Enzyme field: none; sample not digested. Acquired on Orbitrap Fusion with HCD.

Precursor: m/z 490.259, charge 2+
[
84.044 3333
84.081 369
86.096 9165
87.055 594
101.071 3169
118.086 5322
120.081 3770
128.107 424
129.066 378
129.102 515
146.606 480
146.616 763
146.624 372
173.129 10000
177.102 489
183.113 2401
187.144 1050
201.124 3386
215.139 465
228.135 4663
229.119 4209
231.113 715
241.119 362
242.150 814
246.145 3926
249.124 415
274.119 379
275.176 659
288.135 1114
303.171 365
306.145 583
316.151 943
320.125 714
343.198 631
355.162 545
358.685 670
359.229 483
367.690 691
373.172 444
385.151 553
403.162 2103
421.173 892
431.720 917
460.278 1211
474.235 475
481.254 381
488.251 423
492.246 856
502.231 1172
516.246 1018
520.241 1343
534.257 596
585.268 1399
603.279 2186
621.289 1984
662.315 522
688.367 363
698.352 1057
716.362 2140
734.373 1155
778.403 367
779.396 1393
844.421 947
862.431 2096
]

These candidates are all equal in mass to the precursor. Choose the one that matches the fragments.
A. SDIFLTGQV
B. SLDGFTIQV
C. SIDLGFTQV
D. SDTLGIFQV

B fits best. The number of matched b and y ions is 6 for A, 12 for B, 7 for C and 4 for D.

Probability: 0.99
Fragment annotation: 173.129 a(2); 86.096 immonium L/I; 118.086 y(1); 228.135 y(2)-H2O; 229.119 y(2)-NH3; 246.145 y(2); 120.081 immonium F; 201.124 b(2); 84.044 immonium Q-NH3; 101.071 immonium Q; 183.113 b(2)-H2O; 603.279 b(6)-H2O; 716.362 b(7)-H2O; 862.431 b(8); 621.289 b(6); 779.396 y(7); 520.241 b(5); 460.278 y(4); 502.231 b(5)-H2O; 734.373 b(7); 288.135 int. GFT-H2O; 187.144 int. TI-CO; 844.421 b(8)-H2O; 316.151 b(3); 421.173 int. DGFT; 492.246 a(5); 242.150 int. IQ; 231.113 int. FT-H2O; 320.125 int. DGF; 343.198 int. TIQ; 306.145 int. GFT; 355.162 b(4)-H2O; 359.229 y(3); 215.139 int. TI; 373.172 b(4); 249.124 int. FT; 481.254 parent-H2O 2+